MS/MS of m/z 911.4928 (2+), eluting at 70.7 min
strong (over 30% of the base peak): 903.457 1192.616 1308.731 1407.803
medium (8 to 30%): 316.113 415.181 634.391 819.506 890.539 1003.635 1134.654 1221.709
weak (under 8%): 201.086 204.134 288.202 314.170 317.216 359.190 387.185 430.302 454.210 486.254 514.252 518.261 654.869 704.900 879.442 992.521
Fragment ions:
204.134  y2 +GK
317.216  y3 +L
430.302  y4 +I
634.391  y6 +GF
819.506  y7 +K[+57.0215]
890.539  y8 +A
1003.635  y9 +L
1221.709  y11 +SM
1308.731  y12 +S
654.869  y12^2
1407.803  y13 +V
201.086  b2 +AE
316.113  b3 +D
415.181  b4 +V
514.252  b5 +V
387.185  a4
486.254  a5
314.170  internal DVV
Leading candidate: AEDVVSSMLAK[+57.0215]GFILGK
Probability correct: 75%
Other possibilities: anything else 25%

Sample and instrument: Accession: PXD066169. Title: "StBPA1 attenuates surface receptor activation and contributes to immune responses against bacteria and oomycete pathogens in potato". The sample was taken from Solanum tuberosum. Recorded for this sample: material: recombinant protein (GST-StBPA) in vitro kinase reaction; treatment: MBP-StBAK1 kinase domain. The digesting enzyme was trypsin. Acquisition instrument: Q Exactive.